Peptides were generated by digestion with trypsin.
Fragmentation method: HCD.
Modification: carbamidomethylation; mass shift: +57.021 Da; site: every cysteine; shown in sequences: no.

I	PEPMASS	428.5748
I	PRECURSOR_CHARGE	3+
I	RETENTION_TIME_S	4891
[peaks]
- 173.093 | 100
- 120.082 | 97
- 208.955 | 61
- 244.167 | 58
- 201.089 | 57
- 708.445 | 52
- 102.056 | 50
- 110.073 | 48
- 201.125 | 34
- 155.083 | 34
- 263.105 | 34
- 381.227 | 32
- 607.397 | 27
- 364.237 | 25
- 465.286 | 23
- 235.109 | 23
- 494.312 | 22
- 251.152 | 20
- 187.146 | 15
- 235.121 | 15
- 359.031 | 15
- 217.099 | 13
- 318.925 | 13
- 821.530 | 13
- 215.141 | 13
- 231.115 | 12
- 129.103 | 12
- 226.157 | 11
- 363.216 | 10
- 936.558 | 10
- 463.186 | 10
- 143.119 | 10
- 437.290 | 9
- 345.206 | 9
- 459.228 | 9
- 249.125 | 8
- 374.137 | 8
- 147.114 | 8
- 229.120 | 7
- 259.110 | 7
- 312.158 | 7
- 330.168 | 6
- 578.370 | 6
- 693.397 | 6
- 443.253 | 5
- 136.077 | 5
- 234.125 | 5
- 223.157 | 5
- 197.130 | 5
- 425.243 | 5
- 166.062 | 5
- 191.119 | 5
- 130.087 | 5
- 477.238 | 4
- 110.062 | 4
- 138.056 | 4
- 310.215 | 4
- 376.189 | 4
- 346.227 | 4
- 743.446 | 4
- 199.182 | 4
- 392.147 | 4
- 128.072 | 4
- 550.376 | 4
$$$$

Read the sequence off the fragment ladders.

The 3+ precursor ion, m/z 428.5748, has neutral mass 1282.703 Da.

y series read C-terminus first; origin at water plus a proton (19.018):
y1 147.114: +128.096 = K
y2 244.167: +97.053 = P
y3 381.227: +137.060 = H
y4 494.312: +113.085 = L/I
y5 607.397: +113.085 = L/I
y6 708.445: +101.048 = T
y7 821.530: +113.085 = L/I
y8 936.558: +115.028 = a mass that would fit D
Gap from the last y ion to MH+: 347.15 = an unassigned stretch

b series, reading in from the N-terminus, initial value a proton (1.007):
b2 201.089: +200.082 = possibly A + E (order not shown)
b4 463.186: +262.097 = possibly D + F, or M + M (order not shown)

The complement of y 936.558 lies 147.07 from b 201.089: F

Together the steps give (200.082 Da)F(115.028 Da)LTLLHPK, with each open stretch written as its mass. Read L as L or I.

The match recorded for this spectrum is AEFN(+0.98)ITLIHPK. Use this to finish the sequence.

200.082 = AE (calculated 200.080)
115.028 = N(+0.98) (calculated 115.027)
Calculated mass 1282.692 Da; observed 1282.703 Da.

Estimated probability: 99%
Peaks accounted for: 147.114 (y1), 244.167 (y2), 381.227 (y3), 191.119 (y3 2+), 494.312 (y4), 607.397 (y5), 708.445 (y6), 821.530 (y7), 936.558 (y8), 201.089 (b2), 463.186 (b4), 129.103 (y1-H2O), 130.087 (y1-NH3), 226.157 (y2-H2O), 363.216 (y3-H2O), 173.093 (a2), 187.146 (internal IT-CO), 197.130 (internal IT-H2O), 201.125 (internal N(+0.98)I-CO), 215.141 (internal IT), 223.157 (internal IH-CO), 229.120 (internal N(+0.98)I), 235.109 (internal FN(+0.98)-CO), 235.121 (internal HP), 251.152 (internal IH), 263.105 (internal FN(+0.98)), 312.158 (internal N(+0.98)IT-H2O), 330.168 (internal N(+0.98)IT), 364.237 (internal LIH), 374.137 (internal EFN(+0.98)-H2O), 376.189 (internal FN(+0.98)I), 392.147 (internal EFN(+0.98)), 443.253 (internal N(+0.98)ITL), 465.286 (internal TLIH), 477.238 (internal FN(+0.98)IT), 102.056 (imm(E)), 110.073 (imm(H)), 120.082 (imm(F))